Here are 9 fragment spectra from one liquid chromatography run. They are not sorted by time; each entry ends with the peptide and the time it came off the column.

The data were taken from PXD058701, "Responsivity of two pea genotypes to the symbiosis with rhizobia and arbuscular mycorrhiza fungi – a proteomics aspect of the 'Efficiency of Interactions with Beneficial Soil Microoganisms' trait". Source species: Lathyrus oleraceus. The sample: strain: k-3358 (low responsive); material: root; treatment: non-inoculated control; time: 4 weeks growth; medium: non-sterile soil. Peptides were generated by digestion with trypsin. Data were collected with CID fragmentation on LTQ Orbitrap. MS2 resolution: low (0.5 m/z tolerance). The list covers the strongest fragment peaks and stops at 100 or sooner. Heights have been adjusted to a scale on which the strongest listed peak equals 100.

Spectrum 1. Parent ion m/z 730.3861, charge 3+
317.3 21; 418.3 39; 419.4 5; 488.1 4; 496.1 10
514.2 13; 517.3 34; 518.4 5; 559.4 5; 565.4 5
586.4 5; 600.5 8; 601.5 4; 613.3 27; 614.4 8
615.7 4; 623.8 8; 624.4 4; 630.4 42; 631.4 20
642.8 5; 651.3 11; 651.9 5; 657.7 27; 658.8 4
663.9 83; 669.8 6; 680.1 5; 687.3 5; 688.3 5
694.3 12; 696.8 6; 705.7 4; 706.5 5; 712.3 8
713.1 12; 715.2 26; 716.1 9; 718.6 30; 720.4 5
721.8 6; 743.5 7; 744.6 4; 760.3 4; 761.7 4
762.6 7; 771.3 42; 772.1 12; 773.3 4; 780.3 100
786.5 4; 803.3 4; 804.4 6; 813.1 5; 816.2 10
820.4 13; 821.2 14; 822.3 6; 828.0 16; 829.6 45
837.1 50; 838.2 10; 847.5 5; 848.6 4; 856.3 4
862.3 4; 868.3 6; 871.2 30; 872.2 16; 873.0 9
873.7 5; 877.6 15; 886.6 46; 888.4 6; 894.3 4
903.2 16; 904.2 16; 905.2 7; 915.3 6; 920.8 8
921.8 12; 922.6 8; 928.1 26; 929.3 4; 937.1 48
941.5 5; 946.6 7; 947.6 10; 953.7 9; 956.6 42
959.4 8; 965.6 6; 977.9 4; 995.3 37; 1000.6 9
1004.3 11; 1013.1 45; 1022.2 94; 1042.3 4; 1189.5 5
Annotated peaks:
| m/z | ion |
|---|---|
| 317.3 | y3+ |
| 418.3 | y4+ |
| 419.4 | y4+ M+1 |
| 514.2 | b5-H2O+ |
| 517.3 | y5+ |
| 518.4 | y5+ M+1 |
| 565.4 | y10++ |
| 613.3 | b6-H2O+ |
| 614.4 | b6-H2O+ M+1 |
| 630.4 | y6+ |
| 631.4 | y6+ M+1 |
| 651.3 | y12++ |
| 743.5 | y7+ |
| 744.6 | y7+ M+1 |
| 760.3 | b7+ |
| 780.3 | b14++ or y14++ |
| 820.4 | y15-H2O++ |
| 828.0 | b15-H2O++ |
| 829.6 | y15++ |
| 837.1 | b15++ |
| 877.6 | b16-H2O++ |
| 886.6 | b16++ |
| 888.4 | b8+ |
| 903.2 | y16++ |
| 928.1 | b17-H2O++ |
| 937.1 | b17++ |
| 946.6 | y17++ |
| 956.6 | b18-H2O++ |
| 959.4 | b9+ |
| 965.6 | b18++ |
| 995.3 | y18++ |
| 1000.6 | y9+ |
| 1013.1 | b19-H2O++ |
| 1022.2 | b19++ |
| 1189.5 | b11+ |
Best candidate: EAPSFVEQATEQEILVTGIK - 0.99
RT: 100.4 min

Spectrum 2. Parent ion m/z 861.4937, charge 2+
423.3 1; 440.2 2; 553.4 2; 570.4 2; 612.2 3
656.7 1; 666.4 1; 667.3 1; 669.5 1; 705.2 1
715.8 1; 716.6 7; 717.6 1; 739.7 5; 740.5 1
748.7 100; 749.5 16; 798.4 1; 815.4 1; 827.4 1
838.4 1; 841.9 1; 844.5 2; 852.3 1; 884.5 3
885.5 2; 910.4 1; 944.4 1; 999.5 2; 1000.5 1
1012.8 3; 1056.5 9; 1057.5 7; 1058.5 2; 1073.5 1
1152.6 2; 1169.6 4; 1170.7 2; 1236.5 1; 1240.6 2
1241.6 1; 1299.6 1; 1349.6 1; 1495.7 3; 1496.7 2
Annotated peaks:
| m/z | ion |
|---|---|
| 553.4 | b6+ |
| 748.7 | y14++ |
| 884.5 | y7+ |
| 885.5 | y7+ M+1 |
| 999.5 | y8+ |
| 1000.5 | y8+ M+1 |
| 1056.5 | y9+ |
| 1057.5 | y9+ M+1 |
| 1169.6 | y10+ |
| 1170.7 | y10+ M+1 |
| 1240.6 | y11+ |
| 1241.6 | y11+ M+1 |
| 1495.7 | y14+ |
| 1496.7 | y14+ M+1 |
Best candidate: LIPSAALGDSKVFYLK - 0.99
RT: 88.5 min

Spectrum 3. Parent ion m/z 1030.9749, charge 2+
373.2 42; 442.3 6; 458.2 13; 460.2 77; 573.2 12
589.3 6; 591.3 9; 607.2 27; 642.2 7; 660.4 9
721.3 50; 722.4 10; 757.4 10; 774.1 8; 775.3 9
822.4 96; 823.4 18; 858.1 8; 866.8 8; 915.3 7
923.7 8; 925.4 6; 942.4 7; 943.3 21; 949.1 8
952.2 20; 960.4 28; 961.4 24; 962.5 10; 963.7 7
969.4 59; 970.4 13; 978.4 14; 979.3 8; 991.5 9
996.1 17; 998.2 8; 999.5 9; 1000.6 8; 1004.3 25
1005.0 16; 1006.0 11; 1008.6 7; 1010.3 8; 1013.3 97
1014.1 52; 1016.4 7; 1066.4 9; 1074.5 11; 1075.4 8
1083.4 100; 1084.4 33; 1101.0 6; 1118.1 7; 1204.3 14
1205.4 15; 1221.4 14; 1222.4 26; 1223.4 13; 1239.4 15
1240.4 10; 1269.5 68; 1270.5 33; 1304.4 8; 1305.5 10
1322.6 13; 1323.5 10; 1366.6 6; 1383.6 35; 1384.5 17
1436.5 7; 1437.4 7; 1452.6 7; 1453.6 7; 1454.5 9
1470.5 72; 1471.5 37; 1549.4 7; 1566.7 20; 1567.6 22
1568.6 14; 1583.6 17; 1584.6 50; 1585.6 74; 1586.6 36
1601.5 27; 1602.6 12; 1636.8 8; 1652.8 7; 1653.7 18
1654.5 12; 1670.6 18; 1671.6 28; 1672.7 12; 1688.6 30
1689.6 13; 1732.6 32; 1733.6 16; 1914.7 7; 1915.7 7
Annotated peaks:
| m/z | ion |
|---|---|
| 373.2 | y3+ |
| 442.3 | y4-H2O+ |
| 458.2 | b5-H2O+ |
| 460.2 | y4+ |
| 573.2 | b6-H2O+ |
| 589.3 | y5-H2O+ |
| 591.3 | b6+ |
| 607.2 | y5+ |
| 660.4 | b7-H2O+ |
| 721.3 | y6+ |
| 722.4 | y6+ M+1 |
| 775.3 | b8-NH3+ |
| 822.4 | y7+ |
| 823.4 | y7+ M+1 |
| 866.8 | y14++ |
| 952.2 | y16++ |
| 960.4 | b9-H2O+ |
| 969.4 | y8+ |
| 970.4 | y8+ M+1 |
| 978.4 | b9+ |
| 979.3 | b9+ M+1 |
| 1066.4 | y9-NH3+ |
| 1074.5 | b10-H2O+ |
| 1083.4 | y9+ |
| 1084.4 | y9+ M+1 |
| 1221.4 | b11-H2O+ |
| 1222.4 | b11-NH3+ |
| 1223.4 | b11-NH3+ M+1 |
| 1239.4 | b11+ |
| 1240.4 | b11+ M+1 |
| 1269.5 | y10+ |
| 1270.5 | y10+ M+1 |
| 1366.6 | y11-NH3+ |
| 1383.6 | y11+ |
| 1384.5 | y11+ M+1 |
| 1436.5 | b13-H2O+ |
| 1437.4 | b13-NH3+ |
| 1452.6 | y12-H2O+ |
| 1453.6 | y12-NH3+ |
| 1454.5 | b13+ |
| 1470.5 | y12+ |
| 1471.5 | y12+ M+1 |
| 1567.6 | y13-H2O+ |
| 1583.6 | b14-H2O+ |
| 1585.6 | y13+ |
| 1586.6 | y13+ M+1 |
| 1601.5 | b14+ |
| 1602.6 | b14+ M+1 |
| 1670.6 | b15-H2O+ |
| 1671.6 | b15-NH3+ |
| 1672.7 | b15-NH3+ M+1 |
| 1688.6 | b15+ |
| 1689.6 | b15+ M+1 |
| 1732.6 | y14+ |
| 1733.6 | y14+ M+1 |
| 1914.7 | b17+ |
| 1915.7 | b17+ M+1 |
Best candidate: GTGLFDSNWNFTNFSPEK - 0.99
RT: 105.3 min

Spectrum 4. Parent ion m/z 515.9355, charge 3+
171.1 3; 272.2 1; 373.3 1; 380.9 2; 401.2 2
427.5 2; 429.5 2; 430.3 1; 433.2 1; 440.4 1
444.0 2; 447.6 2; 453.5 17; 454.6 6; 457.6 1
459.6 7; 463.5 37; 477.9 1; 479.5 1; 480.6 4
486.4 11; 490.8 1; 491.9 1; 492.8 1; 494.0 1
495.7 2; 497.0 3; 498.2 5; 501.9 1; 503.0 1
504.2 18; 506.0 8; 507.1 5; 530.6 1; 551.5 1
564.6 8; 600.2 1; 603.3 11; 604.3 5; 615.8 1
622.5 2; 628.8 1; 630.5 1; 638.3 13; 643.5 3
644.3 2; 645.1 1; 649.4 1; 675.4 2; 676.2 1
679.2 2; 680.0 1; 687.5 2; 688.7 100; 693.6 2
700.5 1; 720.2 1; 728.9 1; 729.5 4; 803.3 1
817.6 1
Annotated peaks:
| m/z | ion |
|---|---|
| 171.1 | b2+ |
| 463.5 | y8++ |
| 486.4 | y13-H2O+++ or b9++ |
| 564.6 | y10++ |
| 603.3 | b6-H2O+ |
| 604.3 | b6-H2O+ M+1 |
| 638.3 | y11++ |
| 675.4 | y6+ |
| 676.2 | y6+ M+1 |
| 688.7 | y12++ |
Best candidate: AVTFSDLHTEQGIK - 0.99
RT: 67.1 min

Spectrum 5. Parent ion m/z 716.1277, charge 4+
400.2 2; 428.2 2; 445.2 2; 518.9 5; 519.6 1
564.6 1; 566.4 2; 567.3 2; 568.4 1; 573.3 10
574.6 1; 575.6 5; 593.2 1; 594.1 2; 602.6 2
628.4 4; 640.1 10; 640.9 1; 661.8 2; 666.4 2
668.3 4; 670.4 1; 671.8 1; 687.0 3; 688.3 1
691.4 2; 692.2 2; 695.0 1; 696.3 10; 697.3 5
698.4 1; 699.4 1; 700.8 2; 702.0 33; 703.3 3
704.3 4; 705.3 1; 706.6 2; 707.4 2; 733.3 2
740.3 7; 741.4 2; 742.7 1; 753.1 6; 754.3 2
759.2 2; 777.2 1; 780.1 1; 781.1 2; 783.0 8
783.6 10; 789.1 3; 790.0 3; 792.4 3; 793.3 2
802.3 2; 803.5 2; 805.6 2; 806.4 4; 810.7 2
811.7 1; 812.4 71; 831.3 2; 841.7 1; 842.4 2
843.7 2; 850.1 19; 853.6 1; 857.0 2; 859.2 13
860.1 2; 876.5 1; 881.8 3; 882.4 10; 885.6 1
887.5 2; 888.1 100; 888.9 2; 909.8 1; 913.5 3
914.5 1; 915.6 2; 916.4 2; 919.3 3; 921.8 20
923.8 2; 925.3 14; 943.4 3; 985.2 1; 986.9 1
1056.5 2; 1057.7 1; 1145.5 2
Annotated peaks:
| m/z | ion |
|---|---|
| 428.2 | b4+ |
| 573.3 | b10++ or y15+++ |
| 640.1 | y11++ |
| 696.3 | y12++ |
| 702.0 | y18+++ |
| 753.1 | y13++ |
| 783.6 | b14-H2O++ |
| 792.4 | b14++ |
| 812.4 | y21+++ |
| 842.4 | b8-H2O+ |
| 850.1 | y22+++ or y15-H2O++ |
| 857.0 | b15++ |
| 859.2 | y15++ |
| 888.1 | y23+++ |
| 913.5 | b16++ |
| 921.8 | y24+++ |
Best candidate: VTNLSEDTREPDLLELFRPFGAVSR - 0.99
RT: 109.6 min

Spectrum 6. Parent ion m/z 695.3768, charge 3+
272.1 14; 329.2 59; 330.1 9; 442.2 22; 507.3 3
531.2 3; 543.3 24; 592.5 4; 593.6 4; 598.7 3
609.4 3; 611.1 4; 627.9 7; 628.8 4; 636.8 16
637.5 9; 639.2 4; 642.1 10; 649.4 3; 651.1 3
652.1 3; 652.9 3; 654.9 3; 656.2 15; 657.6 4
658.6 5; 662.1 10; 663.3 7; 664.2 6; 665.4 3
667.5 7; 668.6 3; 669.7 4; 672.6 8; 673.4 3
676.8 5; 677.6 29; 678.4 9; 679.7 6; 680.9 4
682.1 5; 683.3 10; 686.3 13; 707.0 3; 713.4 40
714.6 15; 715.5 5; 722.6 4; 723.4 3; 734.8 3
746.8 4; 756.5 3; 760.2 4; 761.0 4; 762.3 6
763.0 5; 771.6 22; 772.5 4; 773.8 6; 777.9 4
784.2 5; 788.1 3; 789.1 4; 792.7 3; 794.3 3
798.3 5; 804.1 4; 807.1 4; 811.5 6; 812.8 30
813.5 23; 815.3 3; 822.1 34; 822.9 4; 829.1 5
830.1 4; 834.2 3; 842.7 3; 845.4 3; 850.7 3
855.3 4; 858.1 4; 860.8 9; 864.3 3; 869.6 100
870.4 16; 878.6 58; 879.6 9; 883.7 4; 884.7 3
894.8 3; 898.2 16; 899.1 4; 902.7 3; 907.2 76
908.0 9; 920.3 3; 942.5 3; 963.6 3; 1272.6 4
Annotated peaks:
| m/z | ion |
|---|---|
| 272.1 | y2+ |
| 329.2 | y3+ |
| 442.2 | y4+ |
| 543.3 | y5+ |
| 636.8 | b13++ |
| 656.2 | y6+ or y13++ |
| 677.6 | b14-H2O++ |
| 686.3 | b14++ |
| 713.4 | y7+ |
| 714.6 | y7+ M+1 |
| 771.6 | b16++ |
| 822.1 | b17++ |
| 869.6 | b18-H2O++ |
| 878.6 | b18++ |
| 898.2 | y18++ or b19-H2O++ |
| 907.2 | b19++ |
| 963.6 | y19++ |
| 1272.6 | b13+ |
Best candidate: SAMQAGIDKLADAVGLTLGPR - 0.99
RT: 107.8 min

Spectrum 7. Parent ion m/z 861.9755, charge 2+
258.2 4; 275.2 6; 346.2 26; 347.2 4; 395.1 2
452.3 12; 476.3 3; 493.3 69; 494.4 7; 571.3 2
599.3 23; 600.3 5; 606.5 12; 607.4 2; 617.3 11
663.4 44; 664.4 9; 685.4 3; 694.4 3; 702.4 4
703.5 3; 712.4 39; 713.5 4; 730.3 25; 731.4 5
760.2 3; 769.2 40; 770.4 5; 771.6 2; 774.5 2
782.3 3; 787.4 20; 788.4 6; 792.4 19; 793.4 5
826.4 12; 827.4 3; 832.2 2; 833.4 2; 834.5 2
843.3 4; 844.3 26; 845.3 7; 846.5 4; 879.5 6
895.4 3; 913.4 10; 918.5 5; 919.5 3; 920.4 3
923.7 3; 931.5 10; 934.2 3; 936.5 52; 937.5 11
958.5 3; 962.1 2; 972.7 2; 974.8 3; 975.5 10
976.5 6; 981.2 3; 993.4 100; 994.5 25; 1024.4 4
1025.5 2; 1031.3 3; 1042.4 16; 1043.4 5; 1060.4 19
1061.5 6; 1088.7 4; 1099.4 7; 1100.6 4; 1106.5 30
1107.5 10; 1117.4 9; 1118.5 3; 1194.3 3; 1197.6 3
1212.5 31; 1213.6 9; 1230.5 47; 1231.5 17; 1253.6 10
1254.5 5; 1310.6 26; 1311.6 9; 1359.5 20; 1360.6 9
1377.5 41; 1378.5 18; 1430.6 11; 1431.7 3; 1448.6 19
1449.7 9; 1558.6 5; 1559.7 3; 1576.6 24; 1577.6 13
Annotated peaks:
| m/z | ion |
|---|---|
| 258.2 | y2-NH3+ |
| 275.2 | y2+ |
| 346.2 | y3+ |
| 395.1 | b4-H2O+ |
| 452.3 | b5-H2O+ |
| 493.3 | y4+ |
| 494.4 | y4+ M+1 |
| 599.3 | b6-H2O+ |
| 600.3 | b6-H2O+ M+1 |
| 606.5 | y5+ |
| 607.4 | y5+ M+1 |
| 617.3 | b6+ |
| 663.4 | y6+ |
| 664.4 | y6+ M+1 |
| 702.4 | a7+ |
| 712.4 | y14++ or b7-H2O+ |
| 730.3 | b7+ |
| 731.4 | b7+ M+1 |
| 769.2 | y15++ or b8-H2O+ |
| 774.5 | y7-H2O+ |
| 787.4 | b8+ |
| 788.4 | b8+ M+1 |
| 792.4 | y7+ |
| 793.4 | y7+ M+1 |
| 826.4 | b9-H2O+ |
| 827.4 | b9-H2O+ M+1 |
| 844.3 | b9+ |
| 845.3 | b9+ M+1 |
| 879.5 | y8+ |
| 913.4 | b10-H2O+ |
| 918.5 | y9-H2O+ |
| 931.5 | b10+ |
| 936.5 | y9+ |
| 937.5 | y9+ M+1 |
| 975.5 | y10-H2O+ |
| 993.4 | y10+ |
| 994.5 | y10+ M+1 |
| 1042.4 | b11-H2O+ |
| 1043.4 | b11-H2O+ M+1 |
| 1060.4 | b11+ |
| 1061.5 | b11+ M+1 |
| 1099.4 | b12-H2O+ |
| 1100.6 | b12-H2O+ M+1 |
| 1106.5 | y11+ |
| 1107.5 | y11+ M+1 |
| 1117.4 | b12+ |
| 1118.5 | b12+ M+1 |
| 1212.5 | b13-H2O+ |
| 1213.6 | b13-H2O+ M+1 |
| 1230.5 | b13+ |
| 1231.5 | b13+ M+1 |
| 1253.6 | y12+ |
| 1254.5 | y12+ M+1 |
| 1310.6 | y13+ |
| 1311.6 | y13+ M+1 |
| 1359.5 | b14-H2O+ |
| 1360.6 | b14-H2O+ M+1 |
| 1377.5 | b14+ |
| 1378.5 | b14+ M+1 |
| 1430.6 | b15-H2O+ |
| 1431.7 | b15-H2O+ M+1 |
| 1448.6 | b15+ |
| 1449.7 | b15+ M+1 |
| 1558.6 | b16-H2O+ |
| 1576.6 | b16+ |
| 1577.6 | b16+ M+1 |
Best candidate: SVLLGFLGGSEGLFAQK - 0.99
RT: 113.8 min

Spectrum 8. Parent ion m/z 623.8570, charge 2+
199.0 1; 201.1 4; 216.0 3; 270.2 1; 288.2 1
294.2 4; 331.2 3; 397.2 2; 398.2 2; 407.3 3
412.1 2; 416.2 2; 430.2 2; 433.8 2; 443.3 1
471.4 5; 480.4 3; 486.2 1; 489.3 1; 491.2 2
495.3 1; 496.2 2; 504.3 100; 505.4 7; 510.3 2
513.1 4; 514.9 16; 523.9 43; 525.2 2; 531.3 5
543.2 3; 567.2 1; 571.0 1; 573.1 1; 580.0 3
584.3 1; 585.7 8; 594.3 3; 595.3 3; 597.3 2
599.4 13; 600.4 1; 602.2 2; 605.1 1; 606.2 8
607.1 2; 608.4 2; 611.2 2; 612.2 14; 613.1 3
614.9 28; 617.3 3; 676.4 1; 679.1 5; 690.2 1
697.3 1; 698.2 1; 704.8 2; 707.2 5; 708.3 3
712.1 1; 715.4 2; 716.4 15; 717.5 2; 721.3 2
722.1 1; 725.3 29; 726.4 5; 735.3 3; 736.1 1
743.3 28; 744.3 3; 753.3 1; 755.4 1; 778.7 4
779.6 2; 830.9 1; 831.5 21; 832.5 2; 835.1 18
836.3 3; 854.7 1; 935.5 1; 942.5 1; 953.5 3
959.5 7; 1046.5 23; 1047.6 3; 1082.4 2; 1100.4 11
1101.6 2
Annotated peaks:
| m/z | ion |
|---|---|
| 201.1 | b2+ |
| 294.2 | y2+ |
| 398.2 | b4-H2O+ |
| 407.3 | y3+ |
| 480.4 | y8++ |
| 504.3 | y4+ |
| 505.4 | y4+ M+1 |
| 513.1 | b5-H2O+ |
| 514.9 | y9-H2O++ |
| 523.9 | y9++ |
| 531.3 | b5+ |
| 612.2 | b6-H2O+ |
| 613.1 | b6-H2O+ M+1 |
| 614.9 | precursor-H2O++ |
| 617.3 | y5+ |
| 716.4 | y6+ |
| 717.5 | y6+ M+1 |
| 725.3 | b7-H2O+ |
| 743.3 | b7+ |
| 744.3 | b7+ M+1 |
| 831.5 | y7+ |
| 832.5 | y7+ M+1 |
| 953.5 | b9+ |
| 959.5 | y8+ |
| 1046.5 | y9+ |
| 1047.6 | y9+ M+1 |
| 1100.4 | b10+ |
| 1101.6 | b10+ M+1 |
Best candidate: SLSQDVIPLFK - 0.99
RT: 97.0 min

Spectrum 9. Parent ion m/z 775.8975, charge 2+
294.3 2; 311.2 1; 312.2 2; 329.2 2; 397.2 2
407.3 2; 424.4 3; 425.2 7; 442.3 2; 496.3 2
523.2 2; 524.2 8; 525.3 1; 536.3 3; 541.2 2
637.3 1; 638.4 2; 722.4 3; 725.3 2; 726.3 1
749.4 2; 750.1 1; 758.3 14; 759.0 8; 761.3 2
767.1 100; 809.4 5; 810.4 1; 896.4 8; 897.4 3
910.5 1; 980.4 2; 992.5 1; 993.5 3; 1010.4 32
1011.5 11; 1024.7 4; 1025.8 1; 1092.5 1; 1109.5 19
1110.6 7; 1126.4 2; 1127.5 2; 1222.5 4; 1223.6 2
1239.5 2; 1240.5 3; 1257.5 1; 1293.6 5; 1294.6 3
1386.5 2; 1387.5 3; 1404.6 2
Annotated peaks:
| m/z | ion |
|---|---|
| 294.3 | y2+ |
| 407.3 | y3+ |
| 425.2 | b4-NH3+ |
| 523.2 | b5-H2O+ |
| 524.2 | b5-NH3+ |
| 525.3 | b5-NH3+ M+1 |
| 536.3 | y4+ |
| 541.2 | b5+ |
| 637.3 | b6-H2O+ |
| 722.4 | y5+ |
| 725.3 | b7-NH3+ |
| 726.3 | b7-NH3+ M+1 |
| 767.1 | precursor-H2O++ |
| 809.4 | y6+ |
| 810.4 | y6+ M+1 |
| 896.4 | y7+ |
| 897.4 | y7+ M+1 |
| 993.5 | y8-NH3+ |
| 1010.4 | y8+ |
| 1011.5 | y8+ M+1 |
| 1109.5 | y9+ |
| 1110.6 | y9+ M+1 |
| 1222.5 | y10+ |
| 1223.6 | y10+ M+1 |
| 1239.5 | b11-H2O+ |
| 1240.5 | b11-NH3+ |
| 1293.6 | y11+ |
| 1294.6 | y11+ M+1 |
| 1387.5 | b12-NH3+ |
| 1404.6 | b12+ |
Best candidate: QEALVNSSWELFK - 0.99
RT: 96.3 min